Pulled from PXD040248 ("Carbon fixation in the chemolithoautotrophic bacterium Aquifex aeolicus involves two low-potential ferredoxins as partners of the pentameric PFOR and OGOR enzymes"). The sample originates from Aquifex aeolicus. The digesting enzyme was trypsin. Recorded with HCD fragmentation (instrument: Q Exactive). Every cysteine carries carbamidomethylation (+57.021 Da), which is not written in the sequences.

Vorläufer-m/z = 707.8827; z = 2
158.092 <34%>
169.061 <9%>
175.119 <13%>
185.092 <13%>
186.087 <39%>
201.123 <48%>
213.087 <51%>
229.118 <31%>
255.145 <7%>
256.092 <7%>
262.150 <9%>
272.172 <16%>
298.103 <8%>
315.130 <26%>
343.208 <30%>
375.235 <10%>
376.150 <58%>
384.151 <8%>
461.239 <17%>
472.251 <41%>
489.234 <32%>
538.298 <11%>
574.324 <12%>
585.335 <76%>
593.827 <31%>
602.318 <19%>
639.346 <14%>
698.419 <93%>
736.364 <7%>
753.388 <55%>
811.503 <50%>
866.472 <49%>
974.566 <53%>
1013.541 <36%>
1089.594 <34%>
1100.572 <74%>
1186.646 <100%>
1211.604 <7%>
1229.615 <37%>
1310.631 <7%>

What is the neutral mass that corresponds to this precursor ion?
Using (m/z − 1.00728) × 2, the mass is 1413.751 Da.

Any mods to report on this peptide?
None to report.

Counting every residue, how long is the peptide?
It contains 12 residues.

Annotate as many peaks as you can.
175.119 y1
272.172 y2
343.208 y3
472.251 y4
585.335 y5
698.419 y6
811.503 y7
974.566 y8
1089.594 y9
1186.646 y10
593.827 y10(2+)
229.118 b2
158.092 y1-NH3
255.145 y2-NH3
201.123 a2
185.092 int(PD-CO)
213.087 int(PD)
376.150 int(PDY)
489.234 int(PDYL)
602.318 int(PDYLL)

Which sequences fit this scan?
VEPDYLLLEAPR
Reliability: high

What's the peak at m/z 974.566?
The annotation at m/z 974.566 is y8, which stands for the last 8 residues (YLLLEAPR), charge 1+.